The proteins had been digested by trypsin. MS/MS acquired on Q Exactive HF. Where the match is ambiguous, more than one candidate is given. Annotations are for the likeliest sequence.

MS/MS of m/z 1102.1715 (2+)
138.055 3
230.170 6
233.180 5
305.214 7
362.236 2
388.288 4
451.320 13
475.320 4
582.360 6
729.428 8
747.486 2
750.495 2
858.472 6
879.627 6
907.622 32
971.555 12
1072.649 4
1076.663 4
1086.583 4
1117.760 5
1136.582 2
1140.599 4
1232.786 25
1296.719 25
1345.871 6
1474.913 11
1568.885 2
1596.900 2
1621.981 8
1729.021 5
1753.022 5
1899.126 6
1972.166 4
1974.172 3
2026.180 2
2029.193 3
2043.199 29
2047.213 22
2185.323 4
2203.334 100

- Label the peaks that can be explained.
  305.214 [whole tag] | 362.236 [b1] | 451.320 [y1] | 475.320 [b2] | 582.360 [y2] | 729.428 [y3] | 858.472 [y4] | 879.627 [a3] | 907.622 [b3] | 971.555 [y5] | 1086.583 [y6] | 1117.760 [b5] | 1232.786 [b6] | 1296.719 [y8] | 1345.871 [b7] | 1474.913 [b8] | 1621.981 [b9] | 1729.021 [y9] | 1753.022 [b10] | 2203.334 [precursor]

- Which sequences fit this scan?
  [TMTpro]-GLK[TMTpro]PLDIEFMK[TMTpro]
Confidence in the match: 99%

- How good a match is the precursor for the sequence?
  The deviation from the calculated m/z of 1102.1707 is +0.8 ppm.